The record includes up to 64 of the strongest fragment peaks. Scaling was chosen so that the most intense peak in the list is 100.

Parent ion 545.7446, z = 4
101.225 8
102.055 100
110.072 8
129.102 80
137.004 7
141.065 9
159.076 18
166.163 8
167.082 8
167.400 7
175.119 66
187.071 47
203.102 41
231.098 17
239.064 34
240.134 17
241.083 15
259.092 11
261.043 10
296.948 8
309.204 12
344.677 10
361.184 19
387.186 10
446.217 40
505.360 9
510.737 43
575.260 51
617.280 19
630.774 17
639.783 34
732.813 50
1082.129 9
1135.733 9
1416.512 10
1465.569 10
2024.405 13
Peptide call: TEKEEVGEEEESTRGEGER
Confidence in the match: firm
Not ruled out: none close
Modifications: none | Calculated monoisotopic mass: 2178.9513 Da | Precursor mass error: -0.9 ppm | Matched intensity: 68% | Source protein: Ubiquitin carboxyl-terminal hydrolase 35 (USP35, Q9P2H5) | Observed mass: 2178.949 Da | Residues whose order the peaks leave open: T1-E2, K3-E5, S12-E16, G17-E18
Matched peaks: 102.055 immonium E, 175.119 y1, 575.260 y10++, 732.813 y13++, 187.071 internal GE, 510.737 y9++, 203.102 a2, 446.217 y8++, 639.783 y11++, 361.184 y3, 617.280 b5, 159.076 internal GE-CO, 630.774 y11-H2O++, 231.098 b2, 241.083 internal EE-H2O, 259.092 internal EE, 387.186 b7++

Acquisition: The sample originates from Homo sapiens. Conditions of this sample: run type: fraction series; material: post-mortem brain tissue; clinical group: dementia; fraction: ERLIC fraction 15. The digestion used trypsin. Dissociation method: HCD.